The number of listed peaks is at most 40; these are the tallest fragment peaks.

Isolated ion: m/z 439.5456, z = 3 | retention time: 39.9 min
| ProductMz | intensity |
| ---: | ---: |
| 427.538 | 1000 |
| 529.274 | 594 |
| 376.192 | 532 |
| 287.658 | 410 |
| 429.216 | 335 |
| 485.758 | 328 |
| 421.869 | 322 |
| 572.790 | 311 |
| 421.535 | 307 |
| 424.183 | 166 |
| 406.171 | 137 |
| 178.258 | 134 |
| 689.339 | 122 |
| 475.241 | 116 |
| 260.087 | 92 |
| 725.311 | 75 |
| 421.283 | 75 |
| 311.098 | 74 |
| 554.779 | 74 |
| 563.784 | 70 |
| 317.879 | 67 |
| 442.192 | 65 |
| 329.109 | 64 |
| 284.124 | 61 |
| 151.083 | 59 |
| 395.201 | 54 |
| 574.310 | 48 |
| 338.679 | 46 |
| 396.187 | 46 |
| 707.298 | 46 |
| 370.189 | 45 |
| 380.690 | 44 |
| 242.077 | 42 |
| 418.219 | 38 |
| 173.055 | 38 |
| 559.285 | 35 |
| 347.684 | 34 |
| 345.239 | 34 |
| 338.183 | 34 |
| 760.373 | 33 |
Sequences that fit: {"DGSSLPADVHRY": "confident, 99%"}
Mods: none
Molecular formula: C56H85N17O20
Calculated mass: 1315.6157 Da
Precursor mass error: -0.5 ppm
Bond coverage: 9 of 11
Protein's organism: Homo sapiens
Order taken from the database: D1-G2, R11-Y12
Peak identities:
m/z 338.183: y2
m/z 475.241: y3
m/z 574.310: y4
m/z 287.658: y4++
m/z 689.339: y5
m/z 760.373: y6
m/z 380.690: y6++
m/z 429.216: y7++
m/z 485.758: y8++
m/z 529.274: y9++
m/z 572.790: y10++
m/z 173.055: b2
m/z 260.087: b3
m/z 563.784: y10-H2O++
m/z 242.077: b3-H2O
m/z 329.109: b4-H2O
m/z 442.192: b5-H2O
m/z 725.311: b8-H2O
m/z 284.124: int PAD

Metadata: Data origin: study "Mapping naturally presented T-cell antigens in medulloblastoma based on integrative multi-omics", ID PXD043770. The sample was prepared from Homo sapiens. Data were acquired on peptides that had not been treated with a protease. MS/MS on Orbitrap Fusion Lumos, fragmentation by CID.